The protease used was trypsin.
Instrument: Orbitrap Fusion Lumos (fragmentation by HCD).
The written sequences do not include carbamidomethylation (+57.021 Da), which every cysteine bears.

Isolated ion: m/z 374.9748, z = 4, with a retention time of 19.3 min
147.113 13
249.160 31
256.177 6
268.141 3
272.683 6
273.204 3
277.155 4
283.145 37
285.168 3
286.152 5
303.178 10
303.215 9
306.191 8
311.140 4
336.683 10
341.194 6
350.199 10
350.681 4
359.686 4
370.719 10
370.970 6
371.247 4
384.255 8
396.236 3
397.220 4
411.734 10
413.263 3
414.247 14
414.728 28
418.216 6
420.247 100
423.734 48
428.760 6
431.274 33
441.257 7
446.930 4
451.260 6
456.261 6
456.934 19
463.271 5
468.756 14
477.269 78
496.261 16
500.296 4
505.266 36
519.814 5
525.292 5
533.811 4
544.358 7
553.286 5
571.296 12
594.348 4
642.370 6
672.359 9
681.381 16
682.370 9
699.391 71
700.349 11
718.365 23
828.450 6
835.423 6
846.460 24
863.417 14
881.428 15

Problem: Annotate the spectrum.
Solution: [(147.113, "y1"), (303.215, "y2"), (431.274, "y3"), (544.358, "y4"), (272.683, "y4²⁺"), (256.177, "b2"), (306.191, "b5²⁺"), (420.247, "b7²⁺"), (477.269, "b8²⁺"), (533.811, "b9²⁺"), (413.263, "y3-H2O"), (414.247, "y3-NH3"), (594.348, "b5-NH3"), (411.734, "b7-NH3²⁺"), (468.756, "b8-NH3²⁺"), (370.719, "prec-NH3⁴⁺"), (456.261, "internal ARLD"), (370.970, "prec-NH3⁴⁺ 13C")]

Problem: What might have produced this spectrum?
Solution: RVQARLDNLQRK
Estimated confidence: high, 99%
Next best: n/a